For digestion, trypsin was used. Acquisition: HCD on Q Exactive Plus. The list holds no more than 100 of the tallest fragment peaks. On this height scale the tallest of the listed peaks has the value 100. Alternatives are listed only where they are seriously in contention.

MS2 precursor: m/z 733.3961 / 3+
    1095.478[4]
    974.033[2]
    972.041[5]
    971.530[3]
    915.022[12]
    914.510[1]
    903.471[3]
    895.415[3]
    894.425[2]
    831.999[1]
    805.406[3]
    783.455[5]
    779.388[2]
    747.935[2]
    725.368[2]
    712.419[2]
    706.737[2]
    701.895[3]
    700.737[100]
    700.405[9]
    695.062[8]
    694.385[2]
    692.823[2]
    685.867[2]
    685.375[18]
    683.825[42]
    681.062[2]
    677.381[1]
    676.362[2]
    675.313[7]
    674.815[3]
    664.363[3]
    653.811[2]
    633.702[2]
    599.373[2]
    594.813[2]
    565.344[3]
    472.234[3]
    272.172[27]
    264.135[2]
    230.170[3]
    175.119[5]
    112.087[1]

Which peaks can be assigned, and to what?
175.119	y_1
272.172	y_2
599.373	b_6++
712.419	b_8++
747.935	b_9++
783.455	b_10++
903.471	y_9-H3PO4
594.813	y_11-H3PO4++
915.022	b_13-H3PO4++
700.737	prec-H3PO4+++
112.087	imm R-NH3
230.170	whole tag

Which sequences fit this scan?
[TMT6plex]-VK[TMT6plex]PEREPEAAPPS[Phospho]PR
Conf.: very strong

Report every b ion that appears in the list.
b6, b8, b9 and b10.

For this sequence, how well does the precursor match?
The mass error is +0.1 ppm, as the calculated m/z is 733.3960.

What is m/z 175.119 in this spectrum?
m/z 175.119 is identified as y_1, representing the last residue (R), charge 1+.